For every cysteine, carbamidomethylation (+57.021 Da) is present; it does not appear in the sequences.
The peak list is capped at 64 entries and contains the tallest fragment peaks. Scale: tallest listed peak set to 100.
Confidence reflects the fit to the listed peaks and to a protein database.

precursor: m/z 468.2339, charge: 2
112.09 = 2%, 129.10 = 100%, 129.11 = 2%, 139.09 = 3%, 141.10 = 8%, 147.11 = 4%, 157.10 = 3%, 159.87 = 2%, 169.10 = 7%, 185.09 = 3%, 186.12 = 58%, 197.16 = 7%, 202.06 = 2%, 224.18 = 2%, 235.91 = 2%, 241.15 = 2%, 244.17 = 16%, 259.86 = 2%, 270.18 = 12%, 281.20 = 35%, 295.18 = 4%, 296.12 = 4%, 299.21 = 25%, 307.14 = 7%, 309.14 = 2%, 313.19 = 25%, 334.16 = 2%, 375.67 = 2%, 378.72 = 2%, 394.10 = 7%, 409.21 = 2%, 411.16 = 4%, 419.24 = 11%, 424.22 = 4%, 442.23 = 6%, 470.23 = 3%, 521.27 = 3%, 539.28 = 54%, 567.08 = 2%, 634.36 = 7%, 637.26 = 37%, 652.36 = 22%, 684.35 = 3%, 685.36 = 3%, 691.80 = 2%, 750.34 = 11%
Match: GKLPES(+79.97)PK [99%]
Chemical formula: C38H67N10O15P | Error: +0.8 ppm | Bond coverage: 5 of 7 | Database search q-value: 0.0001 | Taxon: Homo sapiens | Observed mass: 934.453 Da | Order taken from the database: G1-K2, P4-E5
Explained peaks: y1-18 129.10, y1 147.11, b2-17 169.10, b2 186.12, y2 244.17, b3-18 281.20, b3 299.21, y3-98 313.19, y6(2+) 375.67, int PES(+79.97) 394.10, y3 411.16, precursor-98(2+) 419.24, y4-98 442.23, y5-98 539.28, y5 637.26, y6-98 652.36, y6 750.34

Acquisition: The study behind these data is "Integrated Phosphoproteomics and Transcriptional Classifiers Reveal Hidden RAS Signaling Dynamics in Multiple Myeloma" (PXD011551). The sample analysed here came from Homo sapiens. The sample: health: multiple myeloma; strain: AMO-1; extract: phosphopeptide enrichment (Fe3+-IMAC). Protein cleavage by trypsin. Acquisition: HCD on Q Exactive Plus.